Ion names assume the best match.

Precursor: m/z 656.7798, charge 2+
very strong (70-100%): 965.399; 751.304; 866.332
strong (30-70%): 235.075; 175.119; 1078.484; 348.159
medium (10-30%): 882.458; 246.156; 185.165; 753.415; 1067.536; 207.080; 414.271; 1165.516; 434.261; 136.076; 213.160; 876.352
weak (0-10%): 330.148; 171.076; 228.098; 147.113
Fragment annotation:
  751.304 y6
  866.332 y7
  1078.484 y9
  1165.516 y10
  235.075 b2
  348.159 b3
  171.076 b2-CH4SO
  330.148 b3-H2O
  207.080 a2
  185.165 internal LV-CO
  213.160 internal LV
Candidate peptides:
1. M[Oxidation]SLVN[Deamidated]SRC[Carbamidomethyl]Q[Deamidated]EA: 0.99
Mods: oxidation on M1, deamidation on N5, carbamidomethylation on C8 and deamidation on Q9 | Mass error: +1.2 ppm | Intensity explained: 57% | Backbone bonds with an ion: 5 of 10 | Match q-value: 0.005 | Residues the ladder does not order: S6-A11

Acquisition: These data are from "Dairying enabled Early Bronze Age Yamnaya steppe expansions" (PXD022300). Organism(s): Homo sapiens. Ancient dental calculus from individuals of the western Eurasian steppe, from the Eneolithic to the Late Bronze Age, was analysed by shotgun palaeoproteomics. The aim was to detect dietary milk proteins and their animal source, and to test whether dairying began at the start of the Early Bronze Age. Each run is one individual's calculus extract. Sample conditions: material: dental calculus (ancient). Proteolytic enzyme: trypsin. Spectrometer: Q Exactive HF.